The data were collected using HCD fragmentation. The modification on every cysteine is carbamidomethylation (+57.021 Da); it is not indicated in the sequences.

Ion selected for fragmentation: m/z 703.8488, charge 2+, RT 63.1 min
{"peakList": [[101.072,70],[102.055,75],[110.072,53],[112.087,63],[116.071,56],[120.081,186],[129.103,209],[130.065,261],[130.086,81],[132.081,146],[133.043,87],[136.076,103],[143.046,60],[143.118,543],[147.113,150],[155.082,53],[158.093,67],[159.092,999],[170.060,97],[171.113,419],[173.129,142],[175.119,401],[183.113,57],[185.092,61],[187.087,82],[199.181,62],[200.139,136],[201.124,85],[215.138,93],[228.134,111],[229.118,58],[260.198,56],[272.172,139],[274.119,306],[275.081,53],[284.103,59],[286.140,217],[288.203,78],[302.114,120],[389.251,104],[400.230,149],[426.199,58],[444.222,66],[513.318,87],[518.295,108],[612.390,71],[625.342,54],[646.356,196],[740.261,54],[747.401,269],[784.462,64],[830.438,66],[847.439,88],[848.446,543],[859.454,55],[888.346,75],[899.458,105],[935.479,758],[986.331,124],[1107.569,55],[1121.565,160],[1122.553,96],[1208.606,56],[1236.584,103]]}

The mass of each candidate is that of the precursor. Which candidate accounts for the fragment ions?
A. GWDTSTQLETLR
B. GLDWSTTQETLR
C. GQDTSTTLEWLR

Selected: B, GLDWSTTQETLR. Tally of matched b and y ions: 4 for A, 12 for B and 2 for C.

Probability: 99%
Fragment ions: {"immonium W": 159.092, "y8": 935.479, "a2": 143.118, "y7": 848.446, "b2": 171.113, "y1": 175.119, "internal-WS": 274.119, "y6": 747.401, "b3": 286.140, "y5": 646.356, "y9": 1121.565, "internal-DW": 302.114, "y4": 518.295, "y3": 389.251, "y10": 1236.584, "internal-TL": 215.138, "internal-LD-CO": 201.124, "y2": 288.203, "immonium E": 102.055, "immonium Q": 101.072, "y1-NH3": 158.093, "y7-H2O": 830.438, "immonium R-NH3": 112.087, "internal-LD": 229.118}